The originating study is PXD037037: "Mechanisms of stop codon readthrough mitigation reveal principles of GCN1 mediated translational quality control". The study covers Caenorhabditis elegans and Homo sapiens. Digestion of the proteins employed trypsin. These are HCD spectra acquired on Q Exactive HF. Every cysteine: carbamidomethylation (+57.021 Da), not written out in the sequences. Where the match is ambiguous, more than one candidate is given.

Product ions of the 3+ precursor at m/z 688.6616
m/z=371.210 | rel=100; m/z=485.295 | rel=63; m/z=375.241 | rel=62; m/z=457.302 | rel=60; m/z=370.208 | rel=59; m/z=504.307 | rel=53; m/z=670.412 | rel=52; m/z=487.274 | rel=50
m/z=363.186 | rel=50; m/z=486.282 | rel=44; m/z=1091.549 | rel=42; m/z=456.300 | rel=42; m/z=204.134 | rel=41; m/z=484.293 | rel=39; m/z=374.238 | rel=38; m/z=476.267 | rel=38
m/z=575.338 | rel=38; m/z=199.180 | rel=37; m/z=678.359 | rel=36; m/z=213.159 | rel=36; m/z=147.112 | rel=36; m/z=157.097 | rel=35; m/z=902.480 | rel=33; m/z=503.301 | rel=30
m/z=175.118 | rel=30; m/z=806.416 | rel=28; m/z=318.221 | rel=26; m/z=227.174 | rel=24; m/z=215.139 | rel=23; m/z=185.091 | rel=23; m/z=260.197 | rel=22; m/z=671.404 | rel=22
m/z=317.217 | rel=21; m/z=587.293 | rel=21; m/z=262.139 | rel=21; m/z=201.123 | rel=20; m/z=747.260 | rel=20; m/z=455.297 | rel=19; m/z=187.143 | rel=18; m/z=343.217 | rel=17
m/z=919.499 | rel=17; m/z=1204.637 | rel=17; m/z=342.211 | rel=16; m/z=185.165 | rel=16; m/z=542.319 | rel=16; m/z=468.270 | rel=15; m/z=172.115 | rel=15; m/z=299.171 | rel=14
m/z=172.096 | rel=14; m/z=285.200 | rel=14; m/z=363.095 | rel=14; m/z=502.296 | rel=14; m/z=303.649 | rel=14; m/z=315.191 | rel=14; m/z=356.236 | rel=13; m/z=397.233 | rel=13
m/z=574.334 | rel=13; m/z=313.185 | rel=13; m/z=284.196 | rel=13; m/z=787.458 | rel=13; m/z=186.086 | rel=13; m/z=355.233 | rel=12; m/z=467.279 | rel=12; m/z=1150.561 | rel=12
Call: SPAESCDLLGDIQTCIR[+0.9840]K
ID confidence: very weak
Peak labels:
m/z=371.210 | rel=100 | label=unassigned; m/z=485.295 | rel=63 | label=unassigned; m/z=375.241 | rel=62 | label=unassigned; m/z=457.302 | rel=60 | label=unassigned; m/z=370.208 | rel=59 | label=unassigned; m/z=504.307 | rel=53 | label=unassigned; m/z=670.412 | rel=52 | label=unassigned; m/z=487.274 | rel=50 | label=unassigned
m/z=363.186 | rel=50 | label=unassigned; m/z=486.282 | rel=44 | label=unassigned; m/z=1091.549 | rel=42 | label=y9; m/z=456.300 | rel=42 | label=unassigned; m/z=204.134 | rel=41 | label=unassigned; m/z=484.293 | rel=39 | label=unassigned; m/z=374.238 | rel=38 | label=unassigned; m/z=476.267 | rel=38 | label=unassigned
m/z=575.338 | rel=38 | label=unassigned; m/z=199.180 | rel=37 | label=unassigned; m/z=678.359 | rel=36 | label=y5; m/z=213.159 | rel=36 | label=unassigned; m/z=147.112 | rel=36 | label=y1; m/z=157.097 | rel=35 | label=a2; m/z=902.480 | rel=33 | label=y7-NH3; m/z=503.301 | rel=30 | label=unassigned
m/z=175.118 | rel=30 | label=unassigned; m/z=806.416 | rel=28 | label=y6; m/z=318.221 | rel=26 | label=unassigned; m/z=227.174 | rel=24 | label=unassigned; m/z=215.139 | rel=23 | label=unassigned; m/z=185.091 | rel=23 | label=b2; m/z=260.197 | rel=22 | label=unassigned; m/z=671.404 | rel=22 | label=unassigned
m/z=317.217 | rel=21 | label=unassigned; m/z=587.293 | rel=21 | label=unassigned; m/z=262.139 | rel=21 | label=unassigned; m/z=201.123 | rel=20 | label=unassigned; m/z=747.260 | rel=20 | label=b7; m/z=455.297 | rel=19 | label=unassigned; m/z=187.143 | rel=18 | label=unassigned; m/z=343.217 | rel=17 | label=unassigned
m/z=919.499 | rel=17 | label=y7; m/z=1204.637 | rel=17 | label=y10; m/z=342.211 | rel=16 | label=unassigned; m/z=185.165 | rel=16 | label=unassigned; m/z=542.319 | rel=16 | label=unassigned; m/z=468.270 | rel=15 | label=unassigned; m/z=172.115 | rel=15 | label=unassigned; m/z=299.171 | rel=14 | label=unassigned
m/z=172.096 | rel=14 | label=unassigned; m/z=285.200 | rel=14 | label=unassigned; m/z=363.095 | rel=14 | label=unassigned; m/z=502.296 | rel=14 | label=unassigned; m/z=303.649 | rel=14 | label=unassigned; m/z=315.191 | rel=14 | label=unassigned; m/z=356.236 | rel=13 | label=unassigned; m/z=397.233 | rel=13 | label=unassigned
m/z=574.334 | rel=13 | label=unassigned; m/z=313.185 | rel=13 | label=unassigned; m/z=284.196 | rel=13 | label=unassigned; m/z=787.458 | rel=13 | label=unassigned; m/z=186.086 | rel=13 | label=unassigned; m/z=355.233 | rel=12 | label=unassigned; m/z=467.279 | rel=12 | label=unassigned; m/z=1150.561 | rel=12 | label=unassigned